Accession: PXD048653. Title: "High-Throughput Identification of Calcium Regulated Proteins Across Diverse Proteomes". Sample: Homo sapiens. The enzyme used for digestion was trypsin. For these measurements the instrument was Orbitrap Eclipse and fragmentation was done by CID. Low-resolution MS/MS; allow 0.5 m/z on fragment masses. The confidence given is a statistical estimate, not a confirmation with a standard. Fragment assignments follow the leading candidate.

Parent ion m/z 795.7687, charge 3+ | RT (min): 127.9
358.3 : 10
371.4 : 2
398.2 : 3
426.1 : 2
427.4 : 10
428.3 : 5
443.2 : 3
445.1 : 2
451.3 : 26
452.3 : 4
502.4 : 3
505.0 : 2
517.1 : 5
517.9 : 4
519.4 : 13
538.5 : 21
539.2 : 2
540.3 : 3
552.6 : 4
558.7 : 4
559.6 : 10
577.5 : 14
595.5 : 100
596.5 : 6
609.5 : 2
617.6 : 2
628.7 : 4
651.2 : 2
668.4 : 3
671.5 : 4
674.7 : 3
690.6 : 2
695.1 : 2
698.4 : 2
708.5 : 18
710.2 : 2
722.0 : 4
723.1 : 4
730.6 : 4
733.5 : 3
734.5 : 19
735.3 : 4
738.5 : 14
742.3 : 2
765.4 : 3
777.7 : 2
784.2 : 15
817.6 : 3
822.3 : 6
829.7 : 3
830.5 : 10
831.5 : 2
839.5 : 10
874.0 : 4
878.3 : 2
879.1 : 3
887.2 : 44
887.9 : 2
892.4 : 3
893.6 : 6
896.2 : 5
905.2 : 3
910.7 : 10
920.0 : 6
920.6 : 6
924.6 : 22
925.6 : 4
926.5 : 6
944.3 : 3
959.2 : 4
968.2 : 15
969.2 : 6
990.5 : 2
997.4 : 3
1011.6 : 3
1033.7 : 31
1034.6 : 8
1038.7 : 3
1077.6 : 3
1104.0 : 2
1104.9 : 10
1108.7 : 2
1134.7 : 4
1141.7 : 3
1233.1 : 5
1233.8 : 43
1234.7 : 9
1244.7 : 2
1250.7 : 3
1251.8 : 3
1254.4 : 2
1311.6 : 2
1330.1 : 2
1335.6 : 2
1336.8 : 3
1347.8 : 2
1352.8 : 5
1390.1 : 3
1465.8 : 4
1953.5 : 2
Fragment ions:
595.5: y3
887.2: b13-18(2+)
1233.8: b8
1033.7: b6
451.3: y1
924.6: b14(2+)
538.5: y2
734.5: b4
708.5: y4
968.2: b15(2+)
738.5: b10(2+)
519.4: b2
839.5: b12(2+)
910.7: y6
830.5: b12-18(2+)
1104.9: b7
1234.7: b8+i
1034.6: b6+i
893.6: y6-17
920.6: b5
596.5: y3+i
1352.8: y10
896.2: b13(2+)
452.3: y1+i
1465.8: y11
959.2: b15-18(2+)
1038.7: y7
733.5: y11(2+)
690.6: y4-18
617.6: b8(2+)
1347.8: b9
Peptide matches:
* (tmtpro)-TLSQWIAENQDSLGSK(tmtpro) | very high
Molecular formula: C92[13C]14H171N23[15N]4O34
Cleavages seen: 12 of 15
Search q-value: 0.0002
Protein: Mannose-6-phosphate isomerase (MPI, P34949)
Protein positions: 70-85